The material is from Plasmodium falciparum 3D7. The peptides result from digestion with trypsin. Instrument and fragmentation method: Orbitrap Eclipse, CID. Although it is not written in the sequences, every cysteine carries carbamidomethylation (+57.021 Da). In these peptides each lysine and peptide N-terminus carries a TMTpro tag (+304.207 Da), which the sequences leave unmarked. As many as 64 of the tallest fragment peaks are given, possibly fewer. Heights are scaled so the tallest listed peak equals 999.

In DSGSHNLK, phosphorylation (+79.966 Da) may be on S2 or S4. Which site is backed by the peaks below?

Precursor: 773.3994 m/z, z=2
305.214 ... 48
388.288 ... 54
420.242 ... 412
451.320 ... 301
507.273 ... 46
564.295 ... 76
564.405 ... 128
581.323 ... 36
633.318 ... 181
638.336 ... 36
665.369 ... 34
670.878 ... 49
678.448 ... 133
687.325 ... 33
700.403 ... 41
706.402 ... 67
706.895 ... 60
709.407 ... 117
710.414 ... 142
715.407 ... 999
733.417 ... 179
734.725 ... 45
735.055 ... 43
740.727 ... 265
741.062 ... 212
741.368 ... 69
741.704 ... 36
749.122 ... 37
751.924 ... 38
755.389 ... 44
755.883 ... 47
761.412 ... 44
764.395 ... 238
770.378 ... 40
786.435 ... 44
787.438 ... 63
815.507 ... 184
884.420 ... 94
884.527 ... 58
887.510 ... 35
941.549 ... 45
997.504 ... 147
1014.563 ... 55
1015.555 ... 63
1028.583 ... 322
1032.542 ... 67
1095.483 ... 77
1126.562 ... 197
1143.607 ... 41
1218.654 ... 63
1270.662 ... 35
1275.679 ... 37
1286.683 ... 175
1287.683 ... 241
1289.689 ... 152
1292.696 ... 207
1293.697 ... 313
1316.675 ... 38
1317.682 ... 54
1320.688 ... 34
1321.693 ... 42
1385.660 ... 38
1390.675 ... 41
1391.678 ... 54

The site is S4, that is, DSGS(+79.97)HNLK. S4 accounts for b2 at 507.273 and b3 at 564.295, which S2 cannot do.

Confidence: confident
Matched peaks: cleaved tag 305.214, b1 420.242, y1 451.320, b2 507.273, b3 564.295, y2 564.405, b4-98 633.318, y3 678.448, precursor-18^2+ 764.395, b5-98 770.378, y4 815.507, b6-98 884.420, y5-98 884.527, y6-98 941.549, b7-98 997.504, y7-98 1028.583, b7 1095.483, y7 1126.562